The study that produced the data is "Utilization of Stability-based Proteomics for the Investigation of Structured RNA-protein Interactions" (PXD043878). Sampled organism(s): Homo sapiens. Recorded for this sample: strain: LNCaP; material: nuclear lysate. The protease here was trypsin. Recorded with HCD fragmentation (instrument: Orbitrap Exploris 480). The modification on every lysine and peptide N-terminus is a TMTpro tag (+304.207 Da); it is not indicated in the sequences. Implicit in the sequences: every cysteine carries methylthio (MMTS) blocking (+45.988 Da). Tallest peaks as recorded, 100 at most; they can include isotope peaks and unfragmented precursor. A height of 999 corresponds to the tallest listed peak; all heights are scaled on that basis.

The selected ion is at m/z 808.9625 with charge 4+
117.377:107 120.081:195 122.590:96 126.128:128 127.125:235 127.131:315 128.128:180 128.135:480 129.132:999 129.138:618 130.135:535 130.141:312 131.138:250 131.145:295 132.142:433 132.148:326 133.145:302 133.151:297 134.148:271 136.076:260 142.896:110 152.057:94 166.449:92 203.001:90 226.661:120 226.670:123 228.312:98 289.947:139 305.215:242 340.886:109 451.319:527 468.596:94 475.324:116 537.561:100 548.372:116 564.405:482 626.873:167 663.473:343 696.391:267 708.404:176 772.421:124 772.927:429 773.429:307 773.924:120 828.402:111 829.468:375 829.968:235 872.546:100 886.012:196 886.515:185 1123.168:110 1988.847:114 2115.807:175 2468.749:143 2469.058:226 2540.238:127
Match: AVTEDKYEILQSVDDAAIVIK [highly likely]
Calculated mass: 3231.8424 Da; Precursor error: -6.6 ppm; Cleavages seen: 9 of 20; Source protein: Interleukin enhancer-binding factor 3 (ILF3, Q12906); Position in protein: 138-158; Neutral mass: 3231.821 Da; Order not shown by the fragments: A1-V2, T3-K6, Q11-I18
Annotation: 451.319 y1 | 564.405 y2 | 663.473 y3 | 475.324 b2 | 626.873 b6++ | 708.404 b7++ | 772.927 b8++ | 829.468 b9++ | 886.012 b10++ | 548.372 a3 | 136.076 imm Y | 305.215 cleaved tag | 126.128 tag reporter | 127.125 tag reporter | 127.131 tag reporter | 128.128 tag reporter | 128.135 tag reporter | 129.132 tag reporter | 129.138 tag reporter | 130.135 tag reporter | 130.141 tag reporter | 131.138 tag reporter | 131.145 tag reporter | 132.142 tag reporter | 132.148 tag reporter | 133.145 tag reporter | 133.151 tag reporter | 134.148 tag reporter | 773.429 b8++ isotope | 829.968 b9++ isotope | 886.515 b10++ isotope